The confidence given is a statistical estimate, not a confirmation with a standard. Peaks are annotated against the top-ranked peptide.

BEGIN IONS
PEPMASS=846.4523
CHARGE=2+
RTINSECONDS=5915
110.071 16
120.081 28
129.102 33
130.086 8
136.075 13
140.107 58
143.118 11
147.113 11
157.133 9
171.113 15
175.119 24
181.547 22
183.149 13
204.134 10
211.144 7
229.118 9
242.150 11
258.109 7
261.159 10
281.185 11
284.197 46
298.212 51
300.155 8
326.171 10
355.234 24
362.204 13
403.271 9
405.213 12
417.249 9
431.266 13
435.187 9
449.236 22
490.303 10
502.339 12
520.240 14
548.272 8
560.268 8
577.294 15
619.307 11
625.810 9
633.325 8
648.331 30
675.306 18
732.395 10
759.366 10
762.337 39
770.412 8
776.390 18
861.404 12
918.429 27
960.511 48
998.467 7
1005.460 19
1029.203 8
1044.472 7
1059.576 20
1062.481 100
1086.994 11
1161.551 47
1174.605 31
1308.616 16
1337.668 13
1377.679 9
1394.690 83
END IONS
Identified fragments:
  129.10 y1-H2O
  130.09 y1-NH3
  136.08 imm(Y)
  147.11 y1
  204.13 y2
  281.19 b2-NH3
  284.20 int VIA
  298.21 b2
  355.23 b3
  362.20 y4
  405.21 int K(+56.03)GY
  435.19 int GYDV
  449.24 y5
  520.24 int K(+56.03)GYD
  560.27 y6-NH3
  577.29 y6
  633.33 b5
  648.33 y7
  732.40 b6
  759.37 y8-NH3
  776.39 y8
  960.51 y10
  1059.58 y11
  1174.61 y12
  1337.67 y13
  1394.69 y14
Proposed sequence: IK(+56.03)GYDVIAQAQSGTGK (fairly high)
Calculated mass: 1690.8890 Da; Error: +0.6 ppm; Matched intensity: 46%; Bonds covered: 12 of 15; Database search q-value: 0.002; Cleavage: one end was not made by the enzyme; Order taken from the database: I1-K2, I7-A8, G13-T14

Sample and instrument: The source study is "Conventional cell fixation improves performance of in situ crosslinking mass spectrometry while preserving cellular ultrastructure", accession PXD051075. The study's record names Escherichia coli and Homo sapiens. Sample conditions: strain: A549; material: cells; treatment: 4% formaldehyde fixation; dose: 1 mM labeling reagent; time: 30 min labeling; medium: Ham's F-12K with 10% FBS. Protease used: trypsin. Mass spectrometer Orbitrap Eclipse, fragmentation HCD.